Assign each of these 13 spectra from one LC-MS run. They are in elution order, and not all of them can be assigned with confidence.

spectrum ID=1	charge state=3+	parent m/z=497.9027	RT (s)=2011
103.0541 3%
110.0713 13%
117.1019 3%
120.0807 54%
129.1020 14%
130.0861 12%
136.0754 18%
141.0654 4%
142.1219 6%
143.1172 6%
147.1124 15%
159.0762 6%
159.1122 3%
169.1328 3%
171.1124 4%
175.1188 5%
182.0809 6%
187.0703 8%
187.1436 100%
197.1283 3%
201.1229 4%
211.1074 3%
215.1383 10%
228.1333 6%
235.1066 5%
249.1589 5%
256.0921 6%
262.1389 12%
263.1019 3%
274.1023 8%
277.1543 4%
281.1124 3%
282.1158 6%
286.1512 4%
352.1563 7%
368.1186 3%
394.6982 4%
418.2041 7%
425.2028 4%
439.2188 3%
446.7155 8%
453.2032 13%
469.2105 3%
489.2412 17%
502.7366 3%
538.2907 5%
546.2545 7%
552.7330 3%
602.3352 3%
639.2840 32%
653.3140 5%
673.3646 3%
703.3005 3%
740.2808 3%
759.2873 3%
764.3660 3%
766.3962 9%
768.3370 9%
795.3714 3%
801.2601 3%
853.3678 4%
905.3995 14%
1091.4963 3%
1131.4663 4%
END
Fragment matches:
  110.07 Imm-H
  129.10 y1-H2O
  130.09 y1-NH3
  136.08 Imm-Y
  143.12 int. IG-CO
  147.11 y1
  159.08 int. GE-CO
  171.11 int. IG
  187.07 int. GE
  187.14 a2
  197.13 b2-H2O
  215.14 b2
  249.16 int. LY-CO
  256.09 int. GES-H2O
  262.14 y2
  274.10 int. GES
  277.15 int. LY
  368.12 int. HDD
  425.20 y3
  453.20 y7++
  502.74 y8++
  538.29 y4
  546.25 y9++
  639.28 y11++
  653.31 y5
  768.34 y6
  905.40 y7
  1091.50 y9
Peptide call: TIGESVHDDLYDK, 99%
Mass error: -1.8 ppm
Source protein: Pre-rRNA-processing protein TSR1 homolog (TSR1, Q2NL82)
Residues the ladder does not order: T1-I2, G3-E4

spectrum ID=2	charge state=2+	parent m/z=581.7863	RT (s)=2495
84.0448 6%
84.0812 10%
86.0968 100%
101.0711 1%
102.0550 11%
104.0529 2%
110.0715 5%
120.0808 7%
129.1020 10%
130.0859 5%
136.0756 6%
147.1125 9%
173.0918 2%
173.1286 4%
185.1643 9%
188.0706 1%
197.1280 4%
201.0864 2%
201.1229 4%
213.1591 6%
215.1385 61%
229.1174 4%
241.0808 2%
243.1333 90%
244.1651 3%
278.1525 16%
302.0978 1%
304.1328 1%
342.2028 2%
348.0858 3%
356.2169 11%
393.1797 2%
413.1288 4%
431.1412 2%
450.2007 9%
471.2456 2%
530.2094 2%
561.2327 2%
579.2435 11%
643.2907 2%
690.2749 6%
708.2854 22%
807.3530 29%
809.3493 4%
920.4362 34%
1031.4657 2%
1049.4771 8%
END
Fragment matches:
  84.04 Imm-E-H2O
  84.08 Imm-K-NH3
  86.10 Imm-L/I
  102.06 Imm-E
  104.05 Imm-M
  129.10 y1-H2O
  130.09 y1-NH3
  147.11 y1
  185.16 int. IV-CO
  201.12 int. VE-CO
  213.16 int. IV
  215.14 a2
  229.12 int. VE
  243.13 b2
  278.15 y2
  302.10 int. EGD
  342.20 int. EIV
  356.22 b3
  393.18 y3
  431.14 int. EEGD
  450.20 y4
  471.25 int. EIVE
  561.23 y5-H2O
  579.24 y5
  690.27 y6-H2O
  708.29 y6
  807.35 y7
  920.44 y8
  1031.47 y9-H2O
  1049.48 y9
Peptide call: IEIVEEGDMK, 99%
Mass error: -0.6 ppm
Source protein: Cold shock domain-containing protein E1 (CSDE1, O75534)
Residues the ladder does not order: none

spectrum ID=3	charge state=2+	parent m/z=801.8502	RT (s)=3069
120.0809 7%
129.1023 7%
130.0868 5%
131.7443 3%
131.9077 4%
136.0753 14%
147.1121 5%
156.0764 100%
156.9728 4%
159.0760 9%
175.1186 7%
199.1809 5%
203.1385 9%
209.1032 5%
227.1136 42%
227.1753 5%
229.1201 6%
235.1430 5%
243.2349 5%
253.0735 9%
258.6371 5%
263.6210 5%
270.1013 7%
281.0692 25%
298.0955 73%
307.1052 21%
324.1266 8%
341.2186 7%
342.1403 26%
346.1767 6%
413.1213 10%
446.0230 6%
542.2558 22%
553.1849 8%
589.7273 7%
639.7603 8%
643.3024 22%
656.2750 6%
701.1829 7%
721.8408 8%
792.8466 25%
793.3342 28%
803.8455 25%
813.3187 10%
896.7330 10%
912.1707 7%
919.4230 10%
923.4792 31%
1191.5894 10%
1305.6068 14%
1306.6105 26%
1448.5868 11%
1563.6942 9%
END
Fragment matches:
  120.08 Imm-F
  156.08 y1
  159.08 int. GT
  209.10 y2-H2O
  227.11 y2
  229.12 int. ID
  270.10 a2
  298.10 b2
  324.13 y3-H2O
  342.14 y3
  413.12 b3
  542.26 y5
  553.18 b5-H2O
  643.30 y6
  792.85 precursor-H2O++
  793.33 precursor-NH3++
  813.32 b7
  919.42 y8
  1305.61 y12
Peptide call: C[+57.0215]HDGTIEFTSIDAH, 90%
Mass error: +4.9 ppm
Source protein: Serine/threonine-protein kinase VRK1 (VRK1, Q99986)
Residues the ladder does not order: C1-H2, G4-I6, S10-I11

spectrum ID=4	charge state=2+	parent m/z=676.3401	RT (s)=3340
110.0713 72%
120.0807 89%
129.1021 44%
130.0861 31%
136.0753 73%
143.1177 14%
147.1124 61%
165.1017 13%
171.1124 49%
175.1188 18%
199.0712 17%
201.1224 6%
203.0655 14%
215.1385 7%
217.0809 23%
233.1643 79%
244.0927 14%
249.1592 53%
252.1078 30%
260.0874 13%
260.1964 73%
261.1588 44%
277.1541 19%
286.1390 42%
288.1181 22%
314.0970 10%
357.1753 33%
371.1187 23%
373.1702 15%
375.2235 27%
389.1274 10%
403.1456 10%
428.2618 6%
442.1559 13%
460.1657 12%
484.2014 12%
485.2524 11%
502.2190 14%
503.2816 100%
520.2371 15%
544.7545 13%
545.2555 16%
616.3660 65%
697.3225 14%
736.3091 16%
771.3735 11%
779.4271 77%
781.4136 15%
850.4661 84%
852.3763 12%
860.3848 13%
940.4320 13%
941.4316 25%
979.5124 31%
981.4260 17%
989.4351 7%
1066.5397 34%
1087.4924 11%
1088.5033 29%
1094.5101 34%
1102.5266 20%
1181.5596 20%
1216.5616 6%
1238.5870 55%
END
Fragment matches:
  129.10 y1-H2O
  130.09 y1-NH3
  136.08 Imm-Y
  143.12 a2
  147.11 y1
  171.11 b2
  199.07 int. SE-H2O
  203.07 int. DS
  217.08 int. SE
  244.09 int. GAD
  249.16 int. YI-CO
  260.09 int. GDS
  260.20 y2
  277.15 int. YI
  286.14 b3
  288.12 int. SEA
  357.18 int. IGAD
  373.17 b4
  375.22 y3
  389.13 int. GDSE
  403.15 int. DSEA
  484.20 b5-H2O
  503.28 y5
  616.37 y6
  736.31 b7
  779.43 y7
  850.47 y8
  979.51 y9
  1066.54 y10
  1181.56 y11
  1238.59 y12
Peptide call: IGDSEAYIGADIK, 99%
Mass error: -0.8 ppm
Source protein: Cell division cycle protein 16 homolog (CDC16, Q13042)
Residues the ladder does not order: G9-A10

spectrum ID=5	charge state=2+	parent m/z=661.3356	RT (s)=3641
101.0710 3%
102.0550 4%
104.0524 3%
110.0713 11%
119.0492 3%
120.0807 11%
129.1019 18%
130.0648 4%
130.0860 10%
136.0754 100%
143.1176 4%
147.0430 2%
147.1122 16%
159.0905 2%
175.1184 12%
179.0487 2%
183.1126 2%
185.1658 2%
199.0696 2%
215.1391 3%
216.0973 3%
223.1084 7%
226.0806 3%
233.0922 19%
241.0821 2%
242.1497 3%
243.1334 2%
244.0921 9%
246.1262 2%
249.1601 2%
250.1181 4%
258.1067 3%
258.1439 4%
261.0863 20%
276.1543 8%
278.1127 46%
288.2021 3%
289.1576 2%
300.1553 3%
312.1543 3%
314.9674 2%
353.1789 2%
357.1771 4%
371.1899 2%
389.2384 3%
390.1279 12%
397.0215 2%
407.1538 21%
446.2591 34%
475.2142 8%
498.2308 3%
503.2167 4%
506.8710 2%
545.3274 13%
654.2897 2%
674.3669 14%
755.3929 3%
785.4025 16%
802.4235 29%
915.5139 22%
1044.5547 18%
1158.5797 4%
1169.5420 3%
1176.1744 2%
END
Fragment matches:
  101.07 Imm-Q
  102.06 Imm-E
  129.10 y1-H2O
  130.09 y1-NH3
  136.08 Imm-Y
  147.11 y1
  215.14 int. EL-CO
  216.10 int. NE-CO
  226.08 int. NE-H2O
  242.15 int. LQ
  243.13 int. EL
  244.09 int. NE
  250.12 a2
  258.11 int. QE
  258.14 y2-H2O
  261.09 b2-NH3
  276.15 y2
  278.11 b2
  300.16 int. GLE
  353.18 int. ELQ-H2O
  357.18 int. NEL
  371.19 int. ELQ
  389.24 y3
  390.13 b3-NH3
  407.15 b3
  446.26 y4
  503.22 b4-NH3
  545.33 y5
  674.37 y6
  785.40 y7-NH3
  802.42 y7
  915.51 y8
  1044.55 y9
Peptide call: YNELQEVGLEK, 99%
Mass error: +0.4 ppm
Source protein: mRNA cap guanine-N(7) methyltransferase (RNMT, O43148)
Residues the ladder does not order: Y1-N2

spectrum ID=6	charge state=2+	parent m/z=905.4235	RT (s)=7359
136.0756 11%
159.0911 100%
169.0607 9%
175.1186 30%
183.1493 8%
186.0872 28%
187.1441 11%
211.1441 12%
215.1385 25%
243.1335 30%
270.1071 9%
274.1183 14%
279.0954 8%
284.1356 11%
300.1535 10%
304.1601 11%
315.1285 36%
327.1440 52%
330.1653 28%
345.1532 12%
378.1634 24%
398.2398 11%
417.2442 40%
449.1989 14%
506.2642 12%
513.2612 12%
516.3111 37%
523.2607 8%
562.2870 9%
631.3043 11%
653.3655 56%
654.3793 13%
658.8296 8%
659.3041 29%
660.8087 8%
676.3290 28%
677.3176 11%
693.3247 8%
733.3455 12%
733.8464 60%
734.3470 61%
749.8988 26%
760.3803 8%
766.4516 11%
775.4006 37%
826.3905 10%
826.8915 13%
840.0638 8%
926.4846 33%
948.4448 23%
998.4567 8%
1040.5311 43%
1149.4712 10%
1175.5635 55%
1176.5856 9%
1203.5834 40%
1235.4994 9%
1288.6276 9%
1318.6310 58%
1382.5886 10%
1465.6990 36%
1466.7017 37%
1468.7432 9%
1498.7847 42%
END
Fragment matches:
  136.08 Imm-Y
  159.09 Imm-W
  175.12 y1
  215.14 int. IE-CO
  243.13 int. IE
  274.12 int. SW
  279.10 int. DY
  304.16 y2
  327.14 b3-H2O
  345.15 b3
  417.24 y3
  516.31 y4
  653.37 y5
  733.35 y11++
  766.45 y6
  826.39 y12++
  826.89 y12++ 13C
  926.48 y7
  1040.53 y8
  1203.58 y9
  1318.63 y10
  1465.70 y11
  1466.70 y11 13C
Peptide call: ASWFDYNC[+57.0215]IHVIER, 99%
Mass error: +1.1 ppm
Source protein: SWI/SNF complex subunit SMARCC1 (SMARCC1, Q92922)
Residues the ladder does not order: A1-S2

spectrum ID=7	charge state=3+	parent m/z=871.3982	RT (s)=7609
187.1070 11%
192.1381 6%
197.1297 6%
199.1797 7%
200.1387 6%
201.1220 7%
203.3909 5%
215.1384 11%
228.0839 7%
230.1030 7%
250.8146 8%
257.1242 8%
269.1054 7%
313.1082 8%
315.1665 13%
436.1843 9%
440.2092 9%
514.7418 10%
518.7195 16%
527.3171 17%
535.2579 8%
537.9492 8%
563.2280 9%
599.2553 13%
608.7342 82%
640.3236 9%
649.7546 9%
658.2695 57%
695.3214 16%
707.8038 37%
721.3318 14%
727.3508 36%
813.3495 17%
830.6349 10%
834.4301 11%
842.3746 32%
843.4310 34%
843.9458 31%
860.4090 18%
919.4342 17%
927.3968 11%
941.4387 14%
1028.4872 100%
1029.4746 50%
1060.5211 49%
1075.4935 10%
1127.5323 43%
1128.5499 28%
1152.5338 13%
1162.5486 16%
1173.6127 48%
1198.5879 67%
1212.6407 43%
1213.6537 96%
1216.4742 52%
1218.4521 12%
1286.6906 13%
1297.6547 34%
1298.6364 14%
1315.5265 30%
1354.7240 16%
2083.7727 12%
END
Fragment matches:
  187.11 int. VS
  514.74 y9++
  599.26 b5
  608.73 b10++
  640.32 y5
  649.75 b11-NH3++
  658.27 b11++
  707.80 b12++
  727.35 y6
  813.35 b7
  842.37 y7
  927.40 b8
  941.44 y8
  1028.49 y9
  1127.53 y10
  1198.59 y11
  1216.47 b10
  1297.65 y12
  1315.53 b11
Peptide call: ANEFHDVNC[+57.0215]EVVAVSVDSHFSHL, 99%
Mass error: -1.3 ppm
Source protein: Thioredoxin-dependent peroxide reductase, mitochondrial (PRDX3, P30048)
Residues the ladder does not order: A1-H5, D6-V7, C9-E10, H19-L23

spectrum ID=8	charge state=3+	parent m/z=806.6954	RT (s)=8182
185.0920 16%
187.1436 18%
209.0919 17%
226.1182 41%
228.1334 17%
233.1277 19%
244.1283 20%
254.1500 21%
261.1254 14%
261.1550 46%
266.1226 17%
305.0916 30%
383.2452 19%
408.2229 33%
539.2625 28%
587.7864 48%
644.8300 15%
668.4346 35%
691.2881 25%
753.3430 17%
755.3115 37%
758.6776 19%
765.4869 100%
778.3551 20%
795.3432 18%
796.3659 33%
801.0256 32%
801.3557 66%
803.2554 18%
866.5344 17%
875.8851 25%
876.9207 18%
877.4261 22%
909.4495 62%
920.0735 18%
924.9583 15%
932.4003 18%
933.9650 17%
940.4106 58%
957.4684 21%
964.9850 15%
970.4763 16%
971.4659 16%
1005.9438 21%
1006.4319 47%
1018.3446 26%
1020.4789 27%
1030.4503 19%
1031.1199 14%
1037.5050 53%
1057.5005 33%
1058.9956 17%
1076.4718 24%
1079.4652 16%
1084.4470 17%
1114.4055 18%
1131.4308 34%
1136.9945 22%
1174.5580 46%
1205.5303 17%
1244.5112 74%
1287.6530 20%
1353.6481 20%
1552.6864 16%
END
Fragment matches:
  244.13 y2-NH3
  261.16 y2
  266.12 int. HQ
  305.09 b3
  408.22 y3
  539.26 y4
  587.79 y9++
  691.29 b12++
  755.31 b13++
  758.68 y18+++
  778.36 y6-H2O
  796.37 y6
  801.03 precursor-NH3+++
  801.36 precursor-NH3+++ 13C
  803.26 b7
  875.89 b15++
  909.45 y7
  940.41 b16++
  1018.34 b9
  1020.48 y8-NH3
  1037.51 y8
  1057.50 y17++
  1079.47 b18++
  1114.41 b10-NH3
  1131.43 b10
  1174.56 y9
  1244.51 b11
  1287.65 y10
Peptide call: SGC[+57.0215]SNC[+57.0215]HNTILHQLQEMFNK, 99%
Mass error: -1.3 ppm
Source protein: Mediator of RNA polymerase II transcription subunit 14 (MED14, O60244)
Residues the ladder does not order: S1-G2, S4-H7, N8-T9, N19-K20

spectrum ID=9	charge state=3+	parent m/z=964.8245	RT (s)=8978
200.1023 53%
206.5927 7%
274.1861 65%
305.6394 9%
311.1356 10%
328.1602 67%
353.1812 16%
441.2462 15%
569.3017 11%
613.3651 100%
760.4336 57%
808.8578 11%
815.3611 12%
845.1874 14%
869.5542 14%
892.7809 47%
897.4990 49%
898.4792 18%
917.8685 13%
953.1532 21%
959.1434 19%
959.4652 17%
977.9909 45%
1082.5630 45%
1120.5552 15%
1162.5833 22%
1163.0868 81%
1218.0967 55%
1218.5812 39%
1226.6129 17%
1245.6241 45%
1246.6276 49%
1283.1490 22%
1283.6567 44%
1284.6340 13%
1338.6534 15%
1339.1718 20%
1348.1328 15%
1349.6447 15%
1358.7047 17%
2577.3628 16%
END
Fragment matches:
  200.10 b2
  274.19 y2
  311.14 b3-NH3
  328.16 b3
  441.25 b4
  569.30 b5
  613.37 y5
  760.43 y6
  897.50 y7
  959.14 precursor-NH3+++
  1082.56 y9
  1162.58 y20++
  1218.10 y21-NH3++
  1226.61 y21++
  1245.62 y10
  1246.63 y10 13C
  1283.15 y22++
  1283.66 y22++ 13C
  1338.65 y23-NH3++
  1358.70 y11
Peptide call: AQQLQGEALHQMQALYGQHFPIEVR, 90%
Mass error: +0.5 ppm
Source protein: Signal transducer and activator of transcription 5B (STAT5B, P51692)
Residues the ladder does not order: A1-Q2, G6-A14, G17-Q18, P21-E23, V24-R25

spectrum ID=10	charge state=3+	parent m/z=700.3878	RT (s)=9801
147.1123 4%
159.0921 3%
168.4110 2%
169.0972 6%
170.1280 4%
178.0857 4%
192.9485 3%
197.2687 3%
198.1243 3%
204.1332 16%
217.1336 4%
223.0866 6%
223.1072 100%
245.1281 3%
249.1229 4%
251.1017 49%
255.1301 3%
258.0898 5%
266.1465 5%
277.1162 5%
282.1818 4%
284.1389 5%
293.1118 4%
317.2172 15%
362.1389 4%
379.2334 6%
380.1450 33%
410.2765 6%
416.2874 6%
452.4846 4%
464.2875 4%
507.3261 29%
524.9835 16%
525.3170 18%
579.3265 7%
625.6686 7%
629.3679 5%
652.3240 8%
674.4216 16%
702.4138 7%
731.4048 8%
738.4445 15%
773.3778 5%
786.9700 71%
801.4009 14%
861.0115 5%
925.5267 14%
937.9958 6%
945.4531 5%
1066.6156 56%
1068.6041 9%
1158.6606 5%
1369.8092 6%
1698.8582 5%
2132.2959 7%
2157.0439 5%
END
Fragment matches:
  147.11 y1
  169.10 int. PA
  204.13 y2
  217.13 int. FP-CO
  223.11 a2
  245.13 int. FP
  249.12 int. EF-CO
  251.10 b2
  277.12 int. EF
  282.18 int. PAL
  293.11 int. YE
  317.22 y3
  379.23 int. PPAL
  380.15 b3
  410.28 int. PALK
  416.29 y4
  507.33 int. PPALK
  738.44 y14++
  786.97 y15++
  1066.62 y10
Peptide call: SYEFPPALKPPEDLVVLGK, 99%
Mass error: +3.1 ppm
Source protein: NF-kappa-B-repressing factor (NKRF, O15226)
Residues the ladder does not order: S1-Y2, P6-K9, P10-V15

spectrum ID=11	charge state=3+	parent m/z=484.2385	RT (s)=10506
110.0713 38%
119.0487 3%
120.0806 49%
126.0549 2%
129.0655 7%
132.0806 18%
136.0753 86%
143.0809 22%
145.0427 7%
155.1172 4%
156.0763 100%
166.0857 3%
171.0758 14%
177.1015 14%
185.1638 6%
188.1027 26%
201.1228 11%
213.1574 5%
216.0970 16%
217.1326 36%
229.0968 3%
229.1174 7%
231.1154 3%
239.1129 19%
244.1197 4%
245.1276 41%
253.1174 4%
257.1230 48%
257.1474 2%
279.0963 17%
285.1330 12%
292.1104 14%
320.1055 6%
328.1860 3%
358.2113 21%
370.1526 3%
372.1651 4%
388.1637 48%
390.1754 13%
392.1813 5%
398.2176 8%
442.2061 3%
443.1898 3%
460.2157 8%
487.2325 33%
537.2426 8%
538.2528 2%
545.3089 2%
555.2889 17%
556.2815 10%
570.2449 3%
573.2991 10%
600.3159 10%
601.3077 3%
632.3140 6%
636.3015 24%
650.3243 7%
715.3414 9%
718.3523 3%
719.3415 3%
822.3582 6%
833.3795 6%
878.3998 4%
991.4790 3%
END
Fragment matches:
  110.07 Imm-H
  120.08 Imm-F
  129.07 y2++
  136.08 Imm-Y
  156.08 y1
  185.16 int. LV-CO
  188.10 a2
  201.12 int. DL-CO
  213.16 int. LV
  216.10 b2
  217.13 int. PF-CO
  229.12 int. DL
  231.12 int. VM
  239.11 y2-H2O
  244.12 y4++
  245.13 int. PF
  257.12 y2
  279.10 int. YD
  328.19 int. DLV
  358.21 int. PFL
  370.15 y3-H2O
  388.16 y3
  392.18 int. LYD
  442.21 b4-H2O
  443.19 b4-NH3
  460.22 b4
  487.23 y4
  545.31 a5
  555.29 b5-H2O
  573.30 b5
  600.32 y5
  636.30 int. PFLYD
  715.34 y6
  718.35 b6-H2O
  719.34 b6-NH3
  833.38 b7-H2O
  878.40 y7
  991.48 y8
Peptide call: NTPFLYDLVMTH, 99%
Mass error: -1.8 ppm
Residues the ladder does not order: N1-T2, P3-F4

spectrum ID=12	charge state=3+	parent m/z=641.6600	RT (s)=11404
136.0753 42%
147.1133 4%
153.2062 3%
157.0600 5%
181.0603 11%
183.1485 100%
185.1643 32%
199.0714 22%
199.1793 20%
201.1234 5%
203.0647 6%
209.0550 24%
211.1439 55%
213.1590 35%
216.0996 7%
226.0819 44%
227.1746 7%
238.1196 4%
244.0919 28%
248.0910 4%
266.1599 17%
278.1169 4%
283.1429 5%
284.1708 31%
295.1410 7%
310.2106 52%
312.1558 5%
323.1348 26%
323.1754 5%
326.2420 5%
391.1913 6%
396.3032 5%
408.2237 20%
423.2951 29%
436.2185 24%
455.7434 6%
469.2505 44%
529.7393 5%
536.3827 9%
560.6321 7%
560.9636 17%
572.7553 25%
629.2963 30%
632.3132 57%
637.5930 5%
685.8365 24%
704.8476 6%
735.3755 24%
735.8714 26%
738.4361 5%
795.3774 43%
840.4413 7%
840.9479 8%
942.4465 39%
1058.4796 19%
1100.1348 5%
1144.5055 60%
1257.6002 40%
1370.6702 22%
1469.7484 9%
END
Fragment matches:
  136.08 Imm-Y
  147.11 y1
  183.15 int. PI-CO
  185.16 int. IV-CO
  199.18 int. LL-CO
  201.12 int. LS
  203.06 int. SD
  211.14 int. PI
  213.16 int. IV
  216.10 a2
  226.08 b2-H2O
  227.17 int. LL
  244.09 b2
  266.16 y2-H2O
  284.17 y2
  310.21 int. PIV
  323.13 b3-H2O
  326.24 int. IVL
  423.30 int. PIVL
  436.22 b4-H2O
  469.25 y4
  536.38 int. PIVLL
  560.63 y14+++
  572.76 y9++
  629.30 y10++
  632.31 y5
  685.84 y11++
  735.38 y12++
  735.87 y12++ 13C
  795.38 y6
  840.44 y14++
  840.95 y14++ 13C
  942.45 y7
  1144.51 y9
  1257.60 y10
  1370.67 y11
  1469.75 y12
Peptide call: ENPIVLLSDFYYGQHK, 75%; alternatively ENPIVLLSN[+0.9840]FYYGQHK, 10%

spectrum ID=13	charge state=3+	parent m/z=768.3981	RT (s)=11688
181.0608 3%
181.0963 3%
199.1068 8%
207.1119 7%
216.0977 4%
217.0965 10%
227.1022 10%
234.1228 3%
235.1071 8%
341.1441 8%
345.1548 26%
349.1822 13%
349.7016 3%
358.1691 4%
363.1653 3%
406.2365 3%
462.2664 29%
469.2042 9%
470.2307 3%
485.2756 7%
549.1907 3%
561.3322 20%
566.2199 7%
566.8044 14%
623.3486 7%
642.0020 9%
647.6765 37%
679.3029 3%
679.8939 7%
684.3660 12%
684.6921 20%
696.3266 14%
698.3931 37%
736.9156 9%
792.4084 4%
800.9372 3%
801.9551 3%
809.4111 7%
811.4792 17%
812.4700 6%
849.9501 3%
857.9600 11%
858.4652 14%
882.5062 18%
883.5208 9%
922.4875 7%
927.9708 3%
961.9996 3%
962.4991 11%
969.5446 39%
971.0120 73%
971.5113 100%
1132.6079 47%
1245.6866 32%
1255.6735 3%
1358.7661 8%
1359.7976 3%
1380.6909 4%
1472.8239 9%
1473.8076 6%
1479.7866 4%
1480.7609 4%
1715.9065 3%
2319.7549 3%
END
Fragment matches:
  199.11 int. PE-CO
  207.11 a2
  216.10 int. SQ
  217.10 b2-H2O
  227.10 int. PE
  235.11 b2
  341.14 int. PEN
  345.15 b3-H2O
  349.18 y3
  349.70 y6++
  363.17 b3
  406.24 y7++
  462.27 y4
  469.20 int. QPEN
  470.23 int. NQNL
  485.28 y9++
  561.33 y5
  566.80 y10++
  623.35 y11++
  647.68 y17+++
  679.89 y12++
  696.33 int. PENQNL
  698.39 y6
  736.92 y13++
  800.94 y14++
  811.48 y7
  857.96 y15++
  858.47 y15++ 13C
  882.51 y8
  922.49 y16++
  962.00 y17-H2O++
  962.50 y17-NH3++
  969.54 y9
  971.01 y17++
  971.51 y17++ 13C
  1132.61 y10
  1245.69 y11
  1358.77 y12
  1472.82 y13
Peptide call: FSQPENQNLLYSALHVLSSR, 99%
Mass error: +0.8 ppm
Source protein: Fanconi anemia group D2 protein (FANCD2, Q9BXW9)
Residues the ladder does not order: F1-S2, S18-R20

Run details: Sample: Homo sapiens. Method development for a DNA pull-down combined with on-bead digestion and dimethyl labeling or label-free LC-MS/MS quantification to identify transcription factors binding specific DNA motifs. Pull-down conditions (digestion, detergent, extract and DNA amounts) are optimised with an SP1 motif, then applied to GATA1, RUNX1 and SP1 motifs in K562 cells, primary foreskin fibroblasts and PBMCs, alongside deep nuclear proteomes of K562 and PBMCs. The sample: strain: K562; treatment: none (nuclear proteome); extract: nuclear extract, FASP digest; method: label-free, SAX fractionation; fraction: SAX pH 4. The fragments were produced by HCD.